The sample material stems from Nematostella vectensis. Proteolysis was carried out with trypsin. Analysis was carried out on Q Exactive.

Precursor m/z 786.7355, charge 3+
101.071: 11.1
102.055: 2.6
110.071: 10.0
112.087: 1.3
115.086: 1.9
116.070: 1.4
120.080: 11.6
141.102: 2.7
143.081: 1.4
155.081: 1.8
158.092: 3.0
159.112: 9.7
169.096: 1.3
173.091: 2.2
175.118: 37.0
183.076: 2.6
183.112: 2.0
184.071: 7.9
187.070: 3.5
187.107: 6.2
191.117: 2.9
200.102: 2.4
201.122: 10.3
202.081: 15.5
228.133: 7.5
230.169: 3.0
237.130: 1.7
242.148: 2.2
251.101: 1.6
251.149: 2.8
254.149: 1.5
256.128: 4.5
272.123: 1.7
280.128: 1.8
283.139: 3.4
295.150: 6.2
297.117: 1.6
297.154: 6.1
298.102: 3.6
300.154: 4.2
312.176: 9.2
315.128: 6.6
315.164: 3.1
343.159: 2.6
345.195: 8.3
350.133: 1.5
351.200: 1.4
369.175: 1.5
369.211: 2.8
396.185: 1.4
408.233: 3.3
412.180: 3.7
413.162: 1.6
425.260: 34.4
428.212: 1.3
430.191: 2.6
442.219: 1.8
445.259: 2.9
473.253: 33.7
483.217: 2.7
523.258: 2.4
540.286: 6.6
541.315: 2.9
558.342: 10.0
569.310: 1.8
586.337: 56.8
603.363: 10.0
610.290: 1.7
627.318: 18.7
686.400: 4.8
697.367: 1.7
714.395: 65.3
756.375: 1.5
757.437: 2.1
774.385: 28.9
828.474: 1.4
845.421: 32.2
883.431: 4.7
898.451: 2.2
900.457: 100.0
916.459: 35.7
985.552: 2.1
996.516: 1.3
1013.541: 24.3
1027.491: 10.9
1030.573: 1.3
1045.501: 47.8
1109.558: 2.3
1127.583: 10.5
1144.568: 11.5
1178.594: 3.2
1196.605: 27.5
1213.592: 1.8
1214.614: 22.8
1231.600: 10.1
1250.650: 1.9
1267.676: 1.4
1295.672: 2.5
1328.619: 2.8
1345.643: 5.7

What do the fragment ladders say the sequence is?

The neutral mass calculated from the precursor m/z 786.7355 and charge 3+ is 2357.185 Da.

The y series is read from the C-terminus and starts from water plus a proton (19.018):
y1 175.118: +156.100 = R
y2 312.176: +137.058 = H
y3 425.260: +113.084 = L/I
y4 540.286: +115.026 = D
y5 627.318: +87.032 = S
y6 774.385: +147.067 = F
y7 845.421: +71.036 = A
y8 916.459: +71.038 = A
y9 1045.501: +129.042 = E
y10 1144.568: +99.067 = V
y11 1231.600: +87.032 = S
y12 1345.643: +114.043 = N
Final y -> MH+: 1012.55 = a stretch of undetermined residues

Stepping through the b ions from the N-terminus, beginning from a proton (1.007):
b1 345.195: +344.188 = D with the terminal +229.16
b2 473.253: +128.058 = Q
b3 586.337: +113.084 = L/I
b4 714.395: +128.058 = Q
b? 900.457: +186.062 = tentatively W, or A + D, or E + G, order unknown
b? 1013.541: +113.084 = L/I
b? 1127.583: +114.042 = N
b? 1214.614: +87.031 = S

Partial sequence: (tmt)-DQLQ<gap 186.062>LNSVEAAFSDLHR. L = Leu or Ile.

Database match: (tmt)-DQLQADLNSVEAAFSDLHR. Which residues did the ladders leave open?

186.062 = AD (calculated 186.064)
Calculated mass 2357.181 Da; observed 2357.185 Da.

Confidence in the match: 0.99
Ion assignments: 900.457 b6, 714.395 b4, 586.337 b3, 1045.501 y9, 175.118 y1, 916.459 y8, 425.260 y3, 473.253 b2, 845.421 y7, 774.385 y6, 1196.605 b9-H2O, 1013.541 b7, 1214.614 b9, 627.318 y5, 202.081 int NS, 120.080 F immonium, 1144.568 y10, 101.071 Q immonium, 1027.491 y9-H2O, 1127.583 b8, 1231.600 y11, 558.342 a3, 110.071 H immonium, 159.112 int SV-CO, 312.176 y2, 345.195 b1, 184.071 int NS-H2O, 228.133 int LN, 315.128 int QAD, 540.286 y4, 295.150 y2-NH3, 187.107 int SV, 297.154 int LNS-H2O, 1345.643 y12, 686.400 a4, 883.431 b6-NH3, 300.154 int ADL, 187.070 int AD, 408.233 y3-NH3, 315.164 int LNS, 158.092 y1-NH3, 230.169 intact tag, 445.259 a2, 251.149 int LH, 1328.619 y12-NH3, 102.055 E immonium, 430.191 int DLNS, 343.159 int DLN, 1295.672 b10-H2O, 200.102 int QA, 523.258 y9^2, 898.451 y8-H2O, 242.148 int QL, 985.552 a7, 115.086 int AA-CO, 569.310 b3-NH3, 1213.592 y11-H2O, 610.290 y5-NH3, 697.367 b4-NH3, 272.123 int EAA, 350.133 int FSD, 756.375 y6-H2O, 143.081 int AA, 112.087 R-NH3 immonium, 996.516 b7-NH3, 428.212 int LQAD, 169.096 int SV-H2O